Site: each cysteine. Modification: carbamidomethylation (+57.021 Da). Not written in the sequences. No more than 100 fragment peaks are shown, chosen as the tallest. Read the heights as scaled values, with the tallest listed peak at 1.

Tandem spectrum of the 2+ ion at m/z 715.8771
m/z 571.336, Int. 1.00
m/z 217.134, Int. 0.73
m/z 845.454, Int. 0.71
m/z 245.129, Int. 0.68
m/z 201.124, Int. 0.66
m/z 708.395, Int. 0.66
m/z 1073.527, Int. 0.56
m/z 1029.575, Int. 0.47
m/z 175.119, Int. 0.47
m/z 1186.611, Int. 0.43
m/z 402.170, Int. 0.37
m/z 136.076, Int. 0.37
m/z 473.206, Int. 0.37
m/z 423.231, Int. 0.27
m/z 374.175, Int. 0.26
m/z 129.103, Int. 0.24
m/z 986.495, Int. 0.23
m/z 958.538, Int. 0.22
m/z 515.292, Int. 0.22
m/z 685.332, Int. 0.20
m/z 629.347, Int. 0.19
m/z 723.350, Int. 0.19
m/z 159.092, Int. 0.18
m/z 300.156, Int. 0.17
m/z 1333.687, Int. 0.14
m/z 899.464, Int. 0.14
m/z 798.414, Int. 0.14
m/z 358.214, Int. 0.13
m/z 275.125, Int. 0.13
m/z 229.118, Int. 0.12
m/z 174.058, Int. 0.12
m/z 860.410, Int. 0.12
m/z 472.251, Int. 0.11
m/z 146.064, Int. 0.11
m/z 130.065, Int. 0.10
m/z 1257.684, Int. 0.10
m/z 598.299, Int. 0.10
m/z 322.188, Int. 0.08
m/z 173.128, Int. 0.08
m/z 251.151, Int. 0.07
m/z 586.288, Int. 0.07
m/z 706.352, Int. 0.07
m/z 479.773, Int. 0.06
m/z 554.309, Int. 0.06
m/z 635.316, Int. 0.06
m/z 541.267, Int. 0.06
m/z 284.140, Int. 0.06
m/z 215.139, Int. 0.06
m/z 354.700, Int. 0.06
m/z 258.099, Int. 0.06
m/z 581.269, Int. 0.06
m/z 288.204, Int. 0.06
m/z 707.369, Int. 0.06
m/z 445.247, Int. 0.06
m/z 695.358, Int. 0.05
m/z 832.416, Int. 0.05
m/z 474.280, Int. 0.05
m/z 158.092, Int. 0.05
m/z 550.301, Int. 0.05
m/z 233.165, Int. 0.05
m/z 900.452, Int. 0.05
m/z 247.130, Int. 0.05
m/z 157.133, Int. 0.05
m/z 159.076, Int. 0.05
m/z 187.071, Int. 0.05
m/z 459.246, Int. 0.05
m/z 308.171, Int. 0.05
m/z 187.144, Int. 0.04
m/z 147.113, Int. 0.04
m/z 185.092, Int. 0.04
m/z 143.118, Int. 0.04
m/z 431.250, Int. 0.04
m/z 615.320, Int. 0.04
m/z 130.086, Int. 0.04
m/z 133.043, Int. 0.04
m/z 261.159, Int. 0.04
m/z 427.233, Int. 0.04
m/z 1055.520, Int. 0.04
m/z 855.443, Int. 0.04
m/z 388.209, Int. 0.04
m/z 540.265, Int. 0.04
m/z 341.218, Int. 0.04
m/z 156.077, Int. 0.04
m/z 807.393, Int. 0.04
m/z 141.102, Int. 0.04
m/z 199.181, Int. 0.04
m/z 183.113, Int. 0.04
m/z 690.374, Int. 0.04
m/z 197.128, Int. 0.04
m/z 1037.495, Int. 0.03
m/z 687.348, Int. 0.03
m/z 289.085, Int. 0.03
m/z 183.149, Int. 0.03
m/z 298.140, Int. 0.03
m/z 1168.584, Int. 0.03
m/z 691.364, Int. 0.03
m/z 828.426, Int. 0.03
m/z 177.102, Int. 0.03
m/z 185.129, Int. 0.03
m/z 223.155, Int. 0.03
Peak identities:
175.119 y1
288.204 y2
474.280 y3
571.336 y4
708.395 y5
354.700 y5^2
845.454 y6
423.231 y6^2
958.538 y7
479.773 y7^2
1029.575 y8
515.292 y8^2
1257.684 y10
629.347 y10^2
174.058 b1
289.085 b2
402.170 b3
473.206 b4
586.288 b5
723.350 b6
860.410 b7
158.092 y1-NH3
554.309 y4-NH3
691.364 y5-NH3
828.426 y6-NH3
146.064 a1
374.175 a3
695.358 a6
832.416 a7
157.133 internal IA-CO
185.129 internal IA
201.124 internal DI-CO
223.155 internal IH-CO
229.118 internal DI
247.130 internal HH-CO
251.151 internal IH
275.125 internal HH
284.140 internal PW
300.156 internal DIA
322.188 internal AIH
388.209 internal IHH
459.246 internal AIHH
159.092 imm W
Ranked matches:
1. [Acetyl]-MDIAIHHPWIR: high
Molecular formula: C66H99N19O15S
Error: +7.5 ppm
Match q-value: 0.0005
Protein match: Alpha-crystallin B chain (CRYAB, P02511)
Location: 1-11
Taxon: Homo sapiens
Order taken from the database: none

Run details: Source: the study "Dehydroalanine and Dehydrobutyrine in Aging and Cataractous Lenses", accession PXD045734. The material is from Homo sapiens. The study quantifies dehydroalanine and dehydrobutyrine modifications on human lens proteins as a function of donor age and age-related nuclear cataract. Lenses from donors of different age groups, with or without cataract, were dissected into regions and fractionated by solubility before label-free proteomics. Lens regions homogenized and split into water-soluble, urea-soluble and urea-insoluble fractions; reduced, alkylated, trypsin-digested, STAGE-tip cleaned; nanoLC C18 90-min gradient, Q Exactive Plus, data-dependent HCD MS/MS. Conditions of this sample: material: lens fiber cells; extract: urea-insoluble fraction; lens region: outer nucleus. Peptides were produced with trypsin as the protease. Fragmentation technique: HCD.